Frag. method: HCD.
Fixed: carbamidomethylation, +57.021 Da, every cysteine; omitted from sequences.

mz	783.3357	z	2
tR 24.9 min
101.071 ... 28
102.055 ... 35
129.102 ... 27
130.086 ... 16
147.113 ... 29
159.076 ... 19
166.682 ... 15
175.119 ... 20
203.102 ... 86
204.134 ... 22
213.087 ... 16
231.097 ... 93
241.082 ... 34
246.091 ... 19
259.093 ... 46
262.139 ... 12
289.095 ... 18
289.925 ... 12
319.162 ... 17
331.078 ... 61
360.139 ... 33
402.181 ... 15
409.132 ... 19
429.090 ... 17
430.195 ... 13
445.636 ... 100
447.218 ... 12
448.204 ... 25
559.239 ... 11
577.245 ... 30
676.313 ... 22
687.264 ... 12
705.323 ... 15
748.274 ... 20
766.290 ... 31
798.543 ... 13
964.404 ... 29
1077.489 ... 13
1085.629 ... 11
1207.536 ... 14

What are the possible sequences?
TEEELCQVEEGDK [0.99]

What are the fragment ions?
101.071,imm. Q
102.055,imm. E
129.102,y1-H2O
130.086,y1-NH3
147.113,y1
203.102,a2
213.087,b2-H2O
231.097,b2
241.082,int. EE-H2O
259.093,int. EE
262.139,y2
289.095,int. CQ
319.162,y3
360.139,b3
402.181,int. LCQ
430.195,y4-H2O
448.204,y4
559.239,y5-H2O
577.245,y5
676.313,y6
964.404,y8
1077.489,y9

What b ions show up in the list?
b2 and b3.

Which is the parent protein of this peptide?
Aldehyde dehydrogenase 1A1 (ALDH1A1, P00352), residues 45 to 57.

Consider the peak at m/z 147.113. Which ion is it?
Identity of m/z 147.113: y1 - the last residue (K), charge 1+.